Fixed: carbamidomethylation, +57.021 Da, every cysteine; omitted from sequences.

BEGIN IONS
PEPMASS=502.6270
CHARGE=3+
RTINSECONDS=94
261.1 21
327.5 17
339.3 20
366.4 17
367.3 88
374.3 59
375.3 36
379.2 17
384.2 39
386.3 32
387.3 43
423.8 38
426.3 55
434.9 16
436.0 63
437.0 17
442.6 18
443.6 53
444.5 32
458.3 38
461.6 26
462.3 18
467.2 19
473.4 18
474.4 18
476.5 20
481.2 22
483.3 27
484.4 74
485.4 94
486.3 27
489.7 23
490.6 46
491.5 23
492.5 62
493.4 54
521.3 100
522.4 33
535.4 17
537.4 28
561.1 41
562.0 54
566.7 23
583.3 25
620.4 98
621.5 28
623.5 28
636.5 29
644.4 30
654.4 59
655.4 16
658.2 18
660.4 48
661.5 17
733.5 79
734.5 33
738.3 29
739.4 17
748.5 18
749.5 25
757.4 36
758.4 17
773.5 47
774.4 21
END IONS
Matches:
1. QVGVP(+15.99)YIIVFLNK (tentative)
Measured neutral mass: 1504.859 Da
Assignments: y4 = 521.3 | y5 = 620.4 | y6^2 = 367.3 | y6 = 733.5 | y3 = 374.3 | y9^2 = 562.0 | b6 = 660.4 | b7 = 773.5 | b7^2 = 387.3 | b4 = 384.2 | y7^2 = 423.8 | y4 isotope = 522.4 | y6 isotope = 734.5 | y5 isotope = 621.5 | b11^2 = 623.5 | y2 = 261.1 | b7 isotope = 774.4 | b6 isotope = 661.5 | b8-H2O^2 = 434.9

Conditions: Proteins were subjected to digestion with trypsin. MS/MS acquired on LTQ Orbitrap Velos. Fragment m/z values are accurate only to about 0.5.